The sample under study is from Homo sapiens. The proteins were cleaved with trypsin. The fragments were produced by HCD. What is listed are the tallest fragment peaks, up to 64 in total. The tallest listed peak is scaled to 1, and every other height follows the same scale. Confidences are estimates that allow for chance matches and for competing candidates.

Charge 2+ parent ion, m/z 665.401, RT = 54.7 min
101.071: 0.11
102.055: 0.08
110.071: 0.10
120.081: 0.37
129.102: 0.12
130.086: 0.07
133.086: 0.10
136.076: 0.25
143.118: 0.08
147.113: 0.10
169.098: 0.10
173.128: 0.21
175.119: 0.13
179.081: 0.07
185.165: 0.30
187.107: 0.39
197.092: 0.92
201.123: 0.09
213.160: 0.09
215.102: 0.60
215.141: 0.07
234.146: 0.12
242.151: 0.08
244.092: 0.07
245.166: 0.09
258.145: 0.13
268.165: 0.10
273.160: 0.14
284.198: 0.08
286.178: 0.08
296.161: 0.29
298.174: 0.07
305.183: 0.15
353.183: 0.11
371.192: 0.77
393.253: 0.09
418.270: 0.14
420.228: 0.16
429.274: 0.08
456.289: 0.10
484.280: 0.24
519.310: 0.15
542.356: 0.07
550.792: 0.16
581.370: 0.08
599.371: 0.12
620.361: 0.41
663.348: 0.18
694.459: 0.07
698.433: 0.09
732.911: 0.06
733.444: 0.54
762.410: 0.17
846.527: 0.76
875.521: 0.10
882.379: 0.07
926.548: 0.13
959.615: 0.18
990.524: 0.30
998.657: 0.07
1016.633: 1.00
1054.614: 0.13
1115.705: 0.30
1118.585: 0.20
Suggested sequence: (+42.01)-ATVGILITTIASK
Chance of being right: 99%
Modifications: acetylation on the N-terminus | Molecular formula: C60H108N14O19 | Calculated mass: 1328.7915 Da | Share of listed intensity explained: 63% | Bond coverage: 11 of 12 | Residues the ladder does not order: A1-T2
Annotation:
ion	m/z
y1-H2O+	129.10
y1-NH3+	130.09
y1+	147.11
internal TV-CO	173.13
a2+	187.11
b2-H2O+	197.09
internal TV	201.12
b2+	215.10
internal IT	215.14
y2+	234.15
internal TVG	258.15
internal GIL	284.20
a3+	286.18
b3-H2O+	296.16
y3+	305.18
b4-H2O+	353.18
b4+	371.19
y4+	418.27
b5+	484.28
y5+	519.31
y6+	620.36
y7+	733.44
y8+	846.53
y9+	959.62
y10+	1016.63
y11+	1115.71